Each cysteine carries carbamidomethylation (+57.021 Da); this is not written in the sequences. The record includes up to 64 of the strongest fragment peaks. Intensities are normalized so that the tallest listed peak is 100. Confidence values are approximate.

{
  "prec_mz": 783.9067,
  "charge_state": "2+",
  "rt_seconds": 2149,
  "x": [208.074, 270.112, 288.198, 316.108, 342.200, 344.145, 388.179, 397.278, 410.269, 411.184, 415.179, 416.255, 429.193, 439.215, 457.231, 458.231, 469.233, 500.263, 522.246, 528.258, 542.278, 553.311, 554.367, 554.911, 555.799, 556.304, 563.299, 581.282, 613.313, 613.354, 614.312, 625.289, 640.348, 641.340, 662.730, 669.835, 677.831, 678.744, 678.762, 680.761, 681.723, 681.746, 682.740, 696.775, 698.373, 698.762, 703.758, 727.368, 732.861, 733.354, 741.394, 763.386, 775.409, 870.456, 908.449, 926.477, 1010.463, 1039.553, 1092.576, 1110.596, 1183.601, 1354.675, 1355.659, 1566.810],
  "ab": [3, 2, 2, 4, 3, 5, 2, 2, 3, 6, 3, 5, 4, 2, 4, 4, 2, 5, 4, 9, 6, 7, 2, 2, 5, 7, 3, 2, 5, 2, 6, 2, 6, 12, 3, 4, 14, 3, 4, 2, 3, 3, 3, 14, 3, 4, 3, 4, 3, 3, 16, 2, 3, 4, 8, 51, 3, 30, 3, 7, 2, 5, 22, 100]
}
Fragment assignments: 288.198 y2 | 416.255 y3 | 553.311 y4 | 640.348 y5 | 741.394 y6 | 926.477 y8 | 1039.553 y9 | 1110.596 y10 | 555.799 y10^2 | 613.313 y11^2 | 1354.675 y12 | 677.831 y12^2 | 727.368 y13^2 | 342.200 b3 | 457.231 b4 | 528.258 b5 | 641.340 b6 | 698.373 b7 | 908.449 y8-H2O | 1092.576 y10-H2O | 439.215 b4-H2O | 613.354 a6 | 775.409 precursor-NH3^2 | 1566.810 precursor | 344.145 int(VED) | 415.179 int(VEDA) | 429.193 int(EDAL)
Peptide call: LVEDALGQTSHQLR, near certain, 99%
Molecular formula: C66H111N21O23; Calculated monoisotopic mass: 1565.8162 Da; Matched intensity: 67%; Precursor neutral mass: 1565.799 Da; Order not fixed by the main ion series: L13-R14

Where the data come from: The sample material stems from Bos taurus. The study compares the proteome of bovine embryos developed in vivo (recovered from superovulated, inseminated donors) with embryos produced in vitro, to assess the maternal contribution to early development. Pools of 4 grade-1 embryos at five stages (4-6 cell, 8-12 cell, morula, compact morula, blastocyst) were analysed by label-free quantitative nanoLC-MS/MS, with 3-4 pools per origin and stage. The proteins were cleaved with trypsin. The mass spectrometer used for acquisition was timsTOF.